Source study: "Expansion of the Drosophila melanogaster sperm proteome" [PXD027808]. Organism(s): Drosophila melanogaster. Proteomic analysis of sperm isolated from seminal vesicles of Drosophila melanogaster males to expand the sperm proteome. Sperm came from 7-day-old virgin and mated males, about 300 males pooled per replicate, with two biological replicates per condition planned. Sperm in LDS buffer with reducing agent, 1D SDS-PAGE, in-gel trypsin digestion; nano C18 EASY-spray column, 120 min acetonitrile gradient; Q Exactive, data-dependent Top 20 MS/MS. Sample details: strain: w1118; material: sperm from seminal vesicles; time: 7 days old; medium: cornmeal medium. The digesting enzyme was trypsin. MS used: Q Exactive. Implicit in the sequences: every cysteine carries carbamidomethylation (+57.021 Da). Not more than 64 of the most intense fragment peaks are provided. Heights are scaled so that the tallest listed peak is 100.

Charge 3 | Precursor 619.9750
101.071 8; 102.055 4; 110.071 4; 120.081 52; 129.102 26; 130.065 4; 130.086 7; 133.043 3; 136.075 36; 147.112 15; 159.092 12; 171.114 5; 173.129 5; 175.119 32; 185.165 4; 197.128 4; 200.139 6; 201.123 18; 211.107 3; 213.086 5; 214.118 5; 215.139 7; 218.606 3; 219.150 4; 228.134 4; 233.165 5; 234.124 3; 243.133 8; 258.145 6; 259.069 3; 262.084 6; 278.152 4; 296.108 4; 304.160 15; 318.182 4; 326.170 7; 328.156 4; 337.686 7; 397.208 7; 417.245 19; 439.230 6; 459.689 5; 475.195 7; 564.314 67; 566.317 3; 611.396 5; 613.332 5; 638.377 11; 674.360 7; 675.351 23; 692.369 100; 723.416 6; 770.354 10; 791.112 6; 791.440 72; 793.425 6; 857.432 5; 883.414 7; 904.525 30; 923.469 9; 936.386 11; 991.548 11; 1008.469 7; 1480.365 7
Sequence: VNNM[+15.9949]YQTSLVQFLER
ID confidence: 0.99
Not ruled out: none found
PTMs: oxidation on M4
Formula: C81H128N22O26S
Calculated mass: 1856.9091 Da
Backbone bonds with an ion: 11 of 14
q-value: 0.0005
Observed mass: 1856.903 Da
Interpreted peaks: {"101.071": "immonium Q", "102.055": "immonium E", "120.081": "immonium F", "136.075": "immonium Y", "173.129": "int SL-CO", "175.119": "y1+", "200.139": "int VQ-CO", "201.123": "int SL", "214.118": "b2+", "215.139": "int LE-CO", "228.134": "int VQ", "243.133": "int LE", "262.084": "int NM[+15.9949]", "304.160": "y2+", "328.156": "b3+", "337.686": "y5-H2O++", "417.245": "y3+", "475.195": "b4+", "564.314": "y4+", "674.360": "y5-H2O+", "675.351": "y5-NH3+", "692.369": "y5+", "791.440": "y6+", "904.525": "y7+", "936.386": "b8-H2O+", "991.548": "y8+"}